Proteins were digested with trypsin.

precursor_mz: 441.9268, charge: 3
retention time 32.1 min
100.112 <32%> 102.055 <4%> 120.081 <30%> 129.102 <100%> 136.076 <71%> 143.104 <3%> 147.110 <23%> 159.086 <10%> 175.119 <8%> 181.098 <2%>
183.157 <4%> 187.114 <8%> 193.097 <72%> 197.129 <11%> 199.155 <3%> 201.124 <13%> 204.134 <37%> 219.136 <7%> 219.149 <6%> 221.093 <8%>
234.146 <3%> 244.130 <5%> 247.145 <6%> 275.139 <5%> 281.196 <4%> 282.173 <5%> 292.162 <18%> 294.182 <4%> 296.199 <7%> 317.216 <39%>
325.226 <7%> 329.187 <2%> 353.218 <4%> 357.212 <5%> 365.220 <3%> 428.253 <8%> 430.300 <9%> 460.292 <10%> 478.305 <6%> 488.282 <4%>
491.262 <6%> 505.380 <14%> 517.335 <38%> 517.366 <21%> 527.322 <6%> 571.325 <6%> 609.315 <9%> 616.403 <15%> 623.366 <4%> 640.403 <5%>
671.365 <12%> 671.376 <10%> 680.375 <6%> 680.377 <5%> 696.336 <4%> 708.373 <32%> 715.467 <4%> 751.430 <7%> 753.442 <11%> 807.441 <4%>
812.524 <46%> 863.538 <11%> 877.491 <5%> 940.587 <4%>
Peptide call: GYYKPVVSILGK [99%]
Mods: none | Chemical formula: C64H102N14O16 | Precursor error: -0.9 ppm | Cleavages seen: 9 of 11 | Measured neutral mass: 1322.759 Da | Order not shown by the fragments: G1-Y2, Y3-K4
Labelled peaks: y1-H2O 129.102 | a2 193.097 | imm. Y 136.076 | y8 812.524 | y3 317.216 | y5 517.335 | y2 204.134 | b6 708.373 | y1 147.110 | y6 616.403 | internal SI 201.124 | internal PV 197.129 | y4 430.300 | b2 221.093 | internal KPV 325.226 | internal PVV 296.199 | a6 680.377 | y7 715.467 | b7 807.441